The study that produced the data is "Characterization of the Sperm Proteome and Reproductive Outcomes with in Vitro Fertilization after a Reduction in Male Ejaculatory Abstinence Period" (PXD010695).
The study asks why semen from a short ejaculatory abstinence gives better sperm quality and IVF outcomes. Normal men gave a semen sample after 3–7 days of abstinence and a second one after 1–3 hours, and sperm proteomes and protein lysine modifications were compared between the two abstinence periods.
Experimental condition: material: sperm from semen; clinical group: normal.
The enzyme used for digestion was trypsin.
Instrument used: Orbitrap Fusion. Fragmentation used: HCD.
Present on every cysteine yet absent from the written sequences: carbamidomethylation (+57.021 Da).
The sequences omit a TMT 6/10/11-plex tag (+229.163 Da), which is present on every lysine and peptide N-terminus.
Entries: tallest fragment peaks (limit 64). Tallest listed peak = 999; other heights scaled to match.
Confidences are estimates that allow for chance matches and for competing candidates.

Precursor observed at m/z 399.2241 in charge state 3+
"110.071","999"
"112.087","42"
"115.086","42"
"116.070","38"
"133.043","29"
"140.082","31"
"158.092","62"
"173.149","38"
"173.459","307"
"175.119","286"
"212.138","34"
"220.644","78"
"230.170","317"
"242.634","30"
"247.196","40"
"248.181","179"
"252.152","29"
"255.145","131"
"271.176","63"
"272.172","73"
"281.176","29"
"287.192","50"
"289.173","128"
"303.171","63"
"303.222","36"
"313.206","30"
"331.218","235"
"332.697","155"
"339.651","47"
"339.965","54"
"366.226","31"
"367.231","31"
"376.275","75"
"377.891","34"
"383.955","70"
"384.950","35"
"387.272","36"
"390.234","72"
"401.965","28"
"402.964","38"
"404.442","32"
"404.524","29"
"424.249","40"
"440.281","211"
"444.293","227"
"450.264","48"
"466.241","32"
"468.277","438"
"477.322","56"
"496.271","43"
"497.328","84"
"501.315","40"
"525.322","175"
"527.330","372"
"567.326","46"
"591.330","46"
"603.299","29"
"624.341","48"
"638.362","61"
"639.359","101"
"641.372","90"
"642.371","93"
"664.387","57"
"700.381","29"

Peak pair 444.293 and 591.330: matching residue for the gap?
The gap is 147.037, which matches methionine (M) with oxidation, residue mass 147.035.

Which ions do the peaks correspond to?
imm H: 110.071
b2: 468.277
y5-CH4SO: 527.330
intact tag: 230.170
y1: 175.119
b1: 331.218
y4: 444.293
a2: 440.281
b3++: 303.171
y2-NH3: 271.176
y1-NH3: 158.092
y6-CH4SO: 664.387
b2-H2O: 450.264
y5: 591.330
imm R-NH3: 112.087
a1: 303.222
y3: 387.272
p-CH4SO+++: 377.891

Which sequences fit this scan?
THHM(ox)GVIR
Reliability: 0.99
Alternative assignments: none close

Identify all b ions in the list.
b1, b2 and b3.

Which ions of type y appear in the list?
y1, y3, y4 and y5.